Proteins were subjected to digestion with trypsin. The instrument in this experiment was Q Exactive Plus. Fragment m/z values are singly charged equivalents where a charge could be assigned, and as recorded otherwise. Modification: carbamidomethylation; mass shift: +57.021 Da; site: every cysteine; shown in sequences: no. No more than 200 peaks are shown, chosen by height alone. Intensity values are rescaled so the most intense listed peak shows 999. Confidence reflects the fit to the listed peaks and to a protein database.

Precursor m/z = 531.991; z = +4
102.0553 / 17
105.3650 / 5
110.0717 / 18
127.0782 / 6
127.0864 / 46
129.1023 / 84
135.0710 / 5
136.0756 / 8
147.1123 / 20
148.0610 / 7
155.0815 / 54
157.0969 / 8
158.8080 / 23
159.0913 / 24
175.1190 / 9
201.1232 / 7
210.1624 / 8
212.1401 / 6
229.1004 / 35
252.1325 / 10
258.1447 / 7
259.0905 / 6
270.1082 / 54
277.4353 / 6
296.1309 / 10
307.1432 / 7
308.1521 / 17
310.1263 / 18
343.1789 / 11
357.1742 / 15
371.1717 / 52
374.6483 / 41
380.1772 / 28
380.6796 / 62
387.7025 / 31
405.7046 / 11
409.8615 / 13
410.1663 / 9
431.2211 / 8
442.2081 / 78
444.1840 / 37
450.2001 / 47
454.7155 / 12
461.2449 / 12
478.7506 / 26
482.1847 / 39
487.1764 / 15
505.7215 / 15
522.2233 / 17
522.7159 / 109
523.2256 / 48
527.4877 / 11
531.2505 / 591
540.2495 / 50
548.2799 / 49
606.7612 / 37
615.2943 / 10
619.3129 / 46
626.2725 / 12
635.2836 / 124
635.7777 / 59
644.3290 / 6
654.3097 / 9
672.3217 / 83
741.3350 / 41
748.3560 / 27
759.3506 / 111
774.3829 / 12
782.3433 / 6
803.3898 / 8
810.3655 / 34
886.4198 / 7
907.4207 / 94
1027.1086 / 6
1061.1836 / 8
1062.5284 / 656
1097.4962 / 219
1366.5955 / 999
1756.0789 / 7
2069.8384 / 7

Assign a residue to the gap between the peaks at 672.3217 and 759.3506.
It works out to 87.0289, which fits serine (S) (residue mass 87.0320).

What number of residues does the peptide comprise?
20 residues.

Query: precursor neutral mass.
Evaluating 4 × (m/z − 1.00728) gives 2123.935 Da.

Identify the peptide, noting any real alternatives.
KVEEEGSPGDPDHEASTQGR, 99%

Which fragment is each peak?
175.1190 [y1+], 461.2449 [y4+], 548.2799 [y5+], 619.3129 [y6+], 748.3560 [y7+], 1097.4962 [y10+], 606.7612 [y11++], 635.2836 [y12++], 1366.5955 [y13+], 615.2943 [b5+], 308.1521 [b5++], 672.3217 [b6+], 759.3506 [b7+], 380.1772 [b7++], 540.2495 [y10-H2O++], 626.2725 [y12-H2O++], 210.1624 [b2-H2O+], 654.3097 [b6-H2O+], 741.3350 [b7-H2O+], 371.1717 [b7-H2O++], 505.7215 [b10-H2O++], 527.4877 [p-H2O++++], 127.0864 [int(PG-CO)], 155.0815 [int(PG)], 259.0905 [int(EE)], 270.1082 [int(PGD)], 482.1847 [int(PGDPD)], 102.0553 [imm. E], 110.0717 [imm. H]

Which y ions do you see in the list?
y1, y4, y5, y6, y7, y10, y11, y12 and y13.

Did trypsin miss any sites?
Total missed: 1 (after K1).

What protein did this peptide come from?
Opioid growth factor receptor (OGFR, Q9NZT2), residues 309 to 328.

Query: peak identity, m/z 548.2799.
m/z 548.2799 corresponds to y5+, i.e. the last 5 residues (STQGR), charge 1+.